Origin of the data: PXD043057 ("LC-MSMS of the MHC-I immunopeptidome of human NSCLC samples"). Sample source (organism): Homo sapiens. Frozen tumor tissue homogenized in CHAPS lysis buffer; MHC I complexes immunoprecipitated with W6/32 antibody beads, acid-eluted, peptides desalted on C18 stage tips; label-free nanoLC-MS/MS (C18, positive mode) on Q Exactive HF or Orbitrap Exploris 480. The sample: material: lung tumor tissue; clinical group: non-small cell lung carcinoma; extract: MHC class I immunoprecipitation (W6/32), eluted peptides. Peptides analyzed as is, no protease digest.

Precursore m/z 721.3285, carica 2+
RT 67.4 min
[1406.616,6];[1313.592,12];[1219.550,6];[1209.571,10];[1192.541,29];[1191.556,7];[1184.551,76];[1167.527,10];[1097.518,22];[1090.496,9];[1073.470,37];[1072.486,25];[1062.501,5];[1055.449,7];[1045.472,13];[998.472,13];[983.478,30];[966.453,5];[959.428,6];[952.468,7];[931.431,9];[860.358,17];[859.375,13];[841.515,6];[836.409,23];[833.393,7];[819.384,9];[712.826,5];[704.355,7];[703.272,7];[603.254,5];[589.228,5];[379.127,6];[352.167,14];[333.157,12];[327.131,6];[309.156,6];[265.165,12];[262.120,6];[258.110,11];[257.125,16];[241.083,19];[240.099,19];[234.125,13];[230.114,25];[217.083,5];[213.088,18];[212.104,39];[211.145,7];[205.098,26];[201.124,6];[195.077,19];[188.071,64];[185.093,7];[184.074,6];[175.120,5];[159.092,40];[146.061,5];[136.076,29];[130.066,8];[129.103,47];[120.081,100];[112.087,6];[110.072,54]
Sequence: QESNFDRVNFW
Estimated confidence: 99%
Lower-ranked matches: -
Chemical formula: C65H88N18O20 | Error: +0.2 ppm | Intensity explained: 56% | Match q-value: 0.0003 | From protein: Transmembrane emp24 domain-containing protein 5 (TMED5, Q9Y3A6) | Location: 188-198 | Taxon: Homo sapiens | Stretches of unproven order: D6-N9
Peak identities: R-NH3 immonium at 112.09, F immonium at 120.08, W immonium at 159.09, y1 at 205.10, internal ES at 217.08, a2 at 230.11, internal NF-CO at 234.13, b2-H2O at 240.10, b2-NH3 at 241.08, b2 at 258.11, internal NF at 262.12, b3-H2O at 327.13, y2 at 352.17, b5-NH3 at 589.23, b6-H2O at 703.27, y5-NH3 at 704.36, y6-NH3 at 819.38, y6 at 836.41, b7-H2O at 859.38, b7-NH3 at 860.36, b8-NH3 at 959.43, y7-NH3 at 966.45, y7 at 983.48, a9 at 1062.50, b9-H2O at 1072.49, b9-NH3 at 1073.47, b9 at 1090.50, y8 at 1097.52, y9-NH3 at 1167.53, y9 at 1184.55, b10-H2O at 1219.55, y10 at 1313.59